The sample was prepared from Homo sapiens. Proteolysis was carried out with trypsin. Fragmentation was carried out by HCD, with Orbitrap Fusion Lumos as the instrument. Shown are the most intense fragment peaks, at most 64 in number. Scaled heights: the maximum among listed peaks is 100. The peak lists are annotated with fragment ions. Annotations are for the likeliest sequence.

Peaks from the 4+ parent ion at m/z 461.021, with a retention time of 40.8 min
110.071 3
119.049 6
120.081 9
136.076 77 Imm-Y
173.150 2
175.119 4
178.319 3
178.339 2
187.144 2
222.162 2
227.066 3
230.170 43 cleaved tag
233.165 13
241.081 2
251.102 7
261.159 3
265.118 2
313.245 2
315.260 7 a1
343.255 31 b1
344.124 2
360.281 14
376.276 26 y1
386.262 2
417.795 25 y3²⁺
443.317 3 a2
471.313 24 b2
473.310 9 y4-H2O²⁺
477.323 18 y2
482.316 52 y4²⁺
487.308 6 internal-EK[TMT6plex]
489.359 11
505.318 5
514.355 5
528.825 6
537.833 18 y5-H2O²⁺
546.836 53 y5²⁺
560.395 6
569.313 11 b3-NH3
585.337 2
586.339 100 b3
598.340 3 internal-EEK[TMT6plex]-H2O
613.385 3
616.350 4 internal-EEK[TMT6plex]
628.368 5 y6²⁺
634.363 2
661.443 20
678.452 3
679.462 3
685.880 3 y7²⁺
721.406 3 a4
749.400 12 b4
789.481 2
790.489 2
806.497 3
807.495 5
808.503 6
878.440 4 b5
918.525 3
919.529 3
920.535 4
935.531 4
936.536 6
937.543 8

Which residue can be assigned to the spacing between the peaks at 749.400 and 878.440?
Gap of 129.040 observed, consistent with residue mass 129.043 for glutamate (E).

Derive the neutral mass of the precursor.
1840.055 Da, from (m/z − 1.00728) × 4.

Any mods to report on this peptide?
Yes. Present: a TMT 6/10/11-plex tag on the N-terminus, a TMT 6/10/11-plex tag on K7 and a TMT 6/10/11-plex tag on K9.

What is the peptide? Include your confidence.
#1 [TMT6plex]-LQDYEEK[TMT6plex]TK[TMT6plex] [very strong]

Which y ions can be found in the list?
y1, y2, y3, y4, y5, y6 and y7.

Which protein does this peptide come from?
Ezrin (EZR, P15311), residues 351 to 359.